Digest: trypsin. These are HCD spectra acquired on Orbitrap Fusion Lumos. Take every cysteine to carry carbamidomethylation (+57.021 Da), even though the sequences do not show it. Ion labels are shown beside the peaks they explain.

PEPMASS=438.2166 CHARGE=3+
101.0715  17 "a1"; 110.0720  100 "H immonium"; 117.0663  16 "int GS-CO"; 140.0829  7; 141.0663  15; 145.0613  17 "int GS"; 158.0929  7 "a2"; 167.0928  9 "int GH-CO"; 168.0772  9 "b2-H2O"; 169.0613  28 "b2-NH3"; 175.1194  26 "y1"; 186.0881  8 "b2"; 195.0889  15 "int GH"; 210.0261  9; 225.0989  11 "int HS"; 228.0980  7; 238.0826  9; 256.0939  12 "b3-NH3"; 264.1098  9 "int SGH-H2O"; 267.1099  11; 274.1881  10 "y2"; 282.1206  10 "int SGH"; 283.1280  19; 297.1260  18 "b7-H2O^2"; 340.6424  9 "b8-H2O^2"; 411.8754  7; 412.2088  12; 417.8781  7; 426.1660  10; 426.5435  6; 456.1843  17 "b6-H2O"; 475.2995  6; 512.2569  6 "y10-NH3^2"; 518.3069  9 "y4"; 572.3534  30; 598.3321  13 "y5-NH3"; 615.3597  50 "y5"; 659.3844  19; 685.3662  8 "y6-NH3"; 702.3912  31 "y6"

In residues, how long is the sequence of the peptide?
13 residues long.

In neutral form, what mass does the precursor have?
It comes to 1311.628 Da, via (m/z − 1.00728) × 3.

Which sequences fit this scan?
QGSGSGHSPSR[Deamidated]VR - high

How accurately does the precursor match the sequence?
The calculated m/z is 438.2166, so the error is 0.0 ppm.

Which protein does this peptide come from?
Hornerin (HRNR, Q86YZ3), residues 768 to 780.

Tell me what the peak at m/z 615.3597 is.
Ion: y5. m/z: 615.3597. Corresponds to the last 5 residues (PSRVR), charge 1+.

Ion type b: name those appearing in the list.
b2.